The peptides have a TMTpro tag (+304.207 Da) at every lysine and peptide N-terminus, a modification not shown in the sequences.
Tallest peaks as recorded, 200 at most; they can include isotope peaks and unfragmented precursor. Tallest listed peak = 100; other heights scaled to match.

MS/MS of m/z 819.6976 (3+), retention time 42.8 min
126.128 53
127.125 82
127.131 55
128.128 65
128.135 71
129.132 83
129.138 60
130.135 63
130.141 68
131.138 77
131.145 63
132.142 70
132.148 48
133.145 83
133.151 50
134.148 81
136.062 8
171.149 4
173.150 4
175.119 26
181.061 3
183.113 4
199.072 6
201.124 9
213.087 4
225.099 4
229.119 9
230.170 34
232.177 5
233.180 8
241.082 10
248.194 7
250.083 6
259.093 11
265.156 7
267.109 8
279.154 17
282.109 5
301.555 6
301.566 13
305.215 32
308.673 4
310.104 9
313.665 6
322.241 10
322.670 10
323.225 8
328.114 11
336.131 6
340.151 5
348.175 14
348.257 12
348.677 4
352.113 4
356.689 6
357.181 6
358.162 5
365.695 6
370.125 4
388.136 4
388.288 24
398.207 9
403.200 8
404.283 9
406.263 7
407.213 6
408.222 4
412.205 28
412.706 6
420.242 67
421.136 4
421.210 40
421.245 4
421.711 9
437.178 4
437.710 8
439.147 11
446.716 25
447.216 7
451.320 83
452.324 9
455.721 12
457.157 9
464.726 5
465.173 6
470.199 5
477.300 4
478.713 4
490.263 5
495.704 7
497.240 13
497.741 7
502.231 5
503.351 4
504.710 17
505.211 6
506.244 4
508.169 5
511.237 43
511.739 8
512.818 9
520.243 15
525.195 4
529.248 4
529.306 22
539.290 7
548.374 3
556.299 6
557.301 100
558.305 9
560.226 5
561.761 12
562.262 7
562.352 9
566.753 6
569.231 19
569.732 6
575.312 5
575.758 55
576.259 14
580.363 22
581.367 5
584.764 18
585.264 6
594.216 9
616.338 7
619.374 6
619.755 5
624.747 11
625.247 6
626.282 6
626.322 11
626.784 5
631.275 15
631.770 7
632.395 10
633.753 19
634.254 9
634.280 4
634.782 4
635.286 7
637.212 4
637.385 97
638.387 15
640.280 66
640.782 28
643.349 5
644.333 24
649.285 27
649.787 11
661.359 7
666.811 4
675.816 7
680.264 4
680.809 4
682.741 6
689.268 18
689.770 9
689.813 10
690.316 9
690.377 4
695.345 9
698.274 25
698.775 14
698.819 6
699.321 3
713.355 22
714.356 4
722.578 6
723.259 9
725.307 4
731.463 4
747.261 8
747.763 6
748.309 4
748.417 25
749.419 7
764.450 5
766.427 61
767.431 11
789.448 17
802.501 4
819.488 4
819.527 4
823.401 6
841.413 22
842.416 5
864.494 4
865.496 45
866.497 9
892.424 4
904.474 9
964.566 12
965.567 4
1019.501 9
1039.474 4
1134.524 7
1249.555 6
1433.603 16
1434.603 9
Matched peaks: y1 +K 451.32, y2 +E 580.36, y3 +G 637.39, y4 +E 766.43, y5 +V 865.50, y6 +V 964.57, b1 +D 420.24, b2 +H 557.30, b2^2 279.15, b3 +S 644.33, b3^2 322.67, b5^2 +S(+79.97)Q 470.20, b8^2 +S(+79.97)EE 682.74, b9^2 +E 747.26, y2-H2O 562.35, y3-H2O 619.37, y4-H2O 748.42, b2-H2O 539.29, b3-H2O 626.32, b3-H2O^2 313.67, b4-H3PO4 713.36, b4-H3PO4^2 357.18, b5-H3PO4 841.41, b5-H3PO4^2 421.21, b6-H3PO4^2 504.71, b7-H3PO4^2 569.23, b8-H3PO4^2 633.75, b9-H3PO4^2 698.27, a2 529.31, a3 616.34, internal EV-CO 201.12, internal HS 225.10, internal EV 229.12, internal EE-H2O 241.08, internal EE 259.09, internal EEV-H2O 340.15, internal EEV 358.16, internal EEE-H2O 370.13, internal EEE 388.14, cleaved tag 305.22, reporter ion 126.13, reporter ion 127.13, reporter ion 127.13, reporter ion 128.13, reporter ion 128.14, reporter ion 129.13, reporter ion 129.14, reporter ion 130.14, reporter ion 130.14, reporter ion 131.14, reporter ion 131.15, reporter ion 132.14, reporter ion 132.15, reporter ion 133.15, reporter ion 133.15, reporter ion 134.15, b1 isotope 421.25, b5-H3PO4^2 isotope 421.71, y1 isotope 452.32, b6-H3PO4^2 isotope 505.21, b2 isotope 558.31, b7-H3PO4^2 isotope 569.73, y2 isotope 581.37, b8-H3PO4^2 isotope 634.25, y3 isotope 638.39, b9-H3PO4^2 isotope 698.78, b4-H3PO4 isotope 714.36, b9^2 isotope 747.76, y4-H2O isotope 749.42, y4 isotope 767.43, b5-H3PO4 isotope 842.42, y5 isotope 866.50, y6 isotope 965.57
Interpretation: DHSS(+79.97)QS(+79.97)EEEVVEGEK, 98%
Mods: phosphorylation on S4 and phosphorylation on S6
Formula: C83[13C]14H157N21[15N]4O44P2
Theoretical neutral mass: 2456.0643 Da
Bonds covered: 11 of 14
Taxon: Mus musculus
Residues the ladder does not order: S4-Q5, S6-E8

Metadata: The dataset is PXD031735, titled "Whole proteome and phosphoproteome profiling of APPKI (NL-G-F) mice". This one is from Mus musculus. Sample details: material: brain. Peptides were generated by digestion with trypsin. Instrument: Q Exactive HF; fragmentation: HCD.